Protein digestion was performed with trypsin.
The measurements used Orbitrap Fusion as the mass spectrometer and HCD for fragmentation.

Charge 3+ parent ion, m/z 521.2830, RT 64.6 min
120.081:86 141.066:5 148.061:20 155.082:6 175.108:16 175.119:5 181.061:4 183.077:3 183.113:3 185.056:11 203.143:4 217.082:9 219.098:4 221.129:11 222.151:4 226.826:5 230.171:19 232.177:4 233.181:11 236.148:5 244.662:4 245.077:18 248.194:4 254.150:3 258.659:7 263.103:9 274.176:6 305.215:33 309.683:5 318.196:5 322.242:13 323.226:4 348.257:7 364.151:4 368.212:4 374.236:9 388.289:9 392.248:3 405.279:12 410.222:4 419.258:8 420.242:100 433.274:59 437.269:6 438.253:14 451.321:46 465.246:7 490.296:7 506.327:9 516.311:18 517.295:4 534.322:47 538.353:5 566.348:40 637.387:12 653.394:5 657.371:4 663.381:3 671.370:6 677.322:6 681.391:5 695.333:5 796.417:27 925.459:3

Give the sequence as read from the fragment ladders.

At charge 3+, a precursor m/z of 521.2830 gives a neutral mass of 1560.827 Da.

y series from the C-terminal end, starting value H2O + H+ (19.018):
y1 451.321: +432.303 = K(+304.21)
y2 566.348: +115.027 = D
y3 637.387: +71.039 = A
Delta mass, final y ion to intact peptide (MH+): 924.45 = unidentified residues

b ladder as read from the N-terminus, with a proton (1.007) as the base:
b1 433.274: +432.267 = Q with the terminal +304.21
b2 534.322: +101.048 = T
b3 681.391: +147.069 = F
b4 796.417: +115.026 = D
b5 925.459: +129.042 = E
Taking water and the last b ion from MH+ leaves 618.36 = perhaps K(+304.21) + W (order unknown)

So the match is [+304.2071]-QTFDEADK[+304.2071], and its mass works out to 1560.828 Da.

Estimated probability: 99%
Labelled peaks: 120.081 [F immonium]; 433.274 [b1]; 534.322 [b2]; 451.321 [y1]; 566.348 [y2]; 305.215 [tag ion]; 796.417 [b4]; 245.077 [int. DE]; 516.311 [b2-H2O]; 637.387 [y3]; 405.279 [a1]; 217.082 [int. DE-CO]; 506.327 [a2]; 263.103 [int. FD]; 681.391 [b3]; 653.394 [a3]; 517.295 [b2-NH3]; 364.151 [int. TFD]; 925.459 [b5]; 663.381 [b3-H2O]